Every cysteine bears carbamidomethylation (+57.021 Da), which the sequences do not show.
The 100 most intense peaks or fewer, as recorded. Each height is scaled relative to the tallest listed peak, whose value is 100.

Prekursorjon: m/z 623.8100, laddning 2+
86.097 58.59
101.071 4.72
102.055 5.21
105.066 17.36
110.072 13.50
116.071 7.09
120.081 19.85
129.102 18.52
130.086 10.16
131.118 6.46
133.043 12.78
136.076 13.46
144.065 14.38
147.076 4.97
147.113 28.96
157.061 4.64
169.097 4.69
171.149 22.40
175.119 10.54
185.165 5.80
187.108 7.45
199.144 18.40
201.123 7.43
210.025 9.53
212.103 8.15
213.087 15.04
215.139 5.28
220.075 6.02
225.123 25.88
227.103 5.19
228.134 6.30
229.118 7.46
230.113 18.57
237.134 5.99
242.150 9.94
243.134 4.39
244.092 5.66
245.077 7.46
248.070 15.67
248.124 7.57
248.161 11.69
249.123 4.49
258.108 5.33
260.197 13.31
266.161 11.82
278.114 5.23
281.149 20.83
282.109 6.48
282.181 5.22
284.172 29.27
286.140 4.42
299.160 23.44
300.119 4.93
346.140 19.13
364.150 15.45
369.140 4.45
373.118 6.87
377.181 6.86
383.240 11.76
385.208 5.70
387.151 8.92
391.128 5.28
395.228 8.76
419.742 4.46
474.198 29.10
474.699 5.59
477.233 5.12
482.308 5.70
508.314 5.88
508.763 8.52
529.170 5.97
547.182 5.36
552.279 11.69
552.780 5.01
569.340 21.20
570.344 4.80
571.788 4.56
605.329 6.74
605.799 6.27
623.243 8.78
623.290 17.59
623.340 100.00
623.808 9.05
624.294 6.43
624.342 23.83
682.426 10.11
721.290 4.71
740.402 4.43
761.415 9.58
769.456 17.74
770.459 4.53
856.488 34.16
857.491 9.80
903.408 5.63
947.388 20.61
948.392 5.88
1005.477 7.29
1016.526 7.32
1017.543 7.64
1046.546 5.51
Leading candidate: (ac)-TSCSSISVVHK
How sure: confident, 99%
Chemical formula: C51H87N15O19S; Precursor mass error: +2.5 ppm; Backbone bonds with an ion: 10 of 10; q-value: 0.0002; From protein: CHAT domain-containing protein (PLOB_00048571, A0ABN8PV89); Taxon: Porites lobata; Observed mass: 1245.605 Da
Peak annotations: 86.097 -> imm L/I; 110.072 -> imm H; 116.071 -> a1; 129.102 -> y1-18; 130.086 -> y1-17; 133.043 -> imm C(cam); 144.065 -> b1; 147.113 -> y1; 213.087 -> b2-18; 266.161 -> y2-18; 284.172 -> y2; 373.118 -> b3-18; 383.240 -> y3; 391.128 -> b3; 419.742 -> y8-18^2; 482.308 -> y4; 508.763 -> y9^2; 547.182 -> b5-18; 552.279 -> y10^2; 552.780 -> y10^2 M+1; 569.340 -> y5; 570.344 -> y5 M+1; 623.808 -> p^2; 682.426 -> y6; 769.456 -> y7; 770.459 -> y7 M+1; 856.488 -> y8; 857.491 -> y8 M+1; 1016.526 -> y9

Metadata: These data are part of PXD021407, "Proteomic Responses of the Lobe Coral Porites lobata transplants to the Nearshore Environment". Sampled organism(s): Porites lobata. The sample: material: coral fragment; extract: host S9 post-mitochondrial protein fraction, tryptic digest. The digestion used trypsin. Instrument: Q Exactive; fragmentation: HCD.